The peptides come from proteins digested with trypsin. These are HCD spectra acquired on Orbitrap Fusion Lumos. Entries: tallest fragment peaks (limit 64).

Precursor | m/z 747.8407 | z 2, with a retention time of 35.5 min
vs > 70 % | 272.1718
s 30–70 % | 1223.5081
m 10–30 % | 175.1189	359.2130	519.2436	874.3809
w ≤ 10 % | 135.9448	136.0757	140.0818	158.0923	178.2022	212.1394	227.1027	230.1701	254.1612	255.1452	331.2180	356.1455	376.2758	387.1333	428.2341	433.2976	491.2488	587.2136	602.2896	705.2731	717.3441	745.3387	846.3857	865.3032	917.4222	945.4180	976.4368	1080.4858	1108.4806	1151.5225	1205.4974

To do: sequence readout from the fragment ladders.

The precursor's neutral mass is 1493.667 Da, given m/z 747.8407 and charge 2+.

Starting from water plus a proton (19.018), the y series reads from the C-terminus:
y1 175.1189: +156.1011 = R
y2 272.1718: +97.0529 = P
y 976.4368: +704.2650 = unidentified residues
Last y ion to MH+: 518.24 = possibly C(+57.02) + E, after taking off the terminal +229.16

b-ion ladder, read starting at the N-terminus, from a single proton (1.007):
b1 359.2130: +358.2057 = E with the terminal +229.16
b2 519.2436: +160.0306 = C(+57.02)
b4 745.3387: +226.0951 = possibly E + P
b5 874.3809: +129.0422 = E
b6 945.4180: +71.0371 = A
b7 1108.4806: +163.0626 = Y
b8 1223.5081: +115.0275 = D
End of the b ladder to MH+ - H2O: 253.16 = possibly P + R

That gives (+229.16)-EC(+57.02)<gap 226.0951>EAYDPR; these steps do not settle the rest.

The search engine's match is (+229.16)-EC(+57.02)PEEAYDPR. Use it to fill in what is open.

226.0951: PE, 226.095 by calculation
The whole peptide comes to 1493.666 Da, against 1493.667 measured.

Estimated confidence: very strong, 99%
Peak labels: 272.1718 y2 | 1223.5081 b8 | 175.1189 y1 | 519.2436 b2 | 874.3809 b5 | 359.2130 b1 | 255.1452 y2-17 | 945.4180 b6 | 230.1701 tag ion | 491.2488 a2 | 745.3387 b4 | 846.3857 a5 | 1108.4806 b7 | 254.1612 y2-18 | 331.2180 a1 | 717.3441 a4 | 917.4222 a6 | 136.0757 Y immonium | 1080.4858 a7 | 1205.4974 b8-18 | 158.0923 y1-17 | 705.2731 internal PEEAYD | 356.1455 internal PEE | 227.1027 internal PE | 976.4368 y8 | 387.1333 internal C(+57.02)PE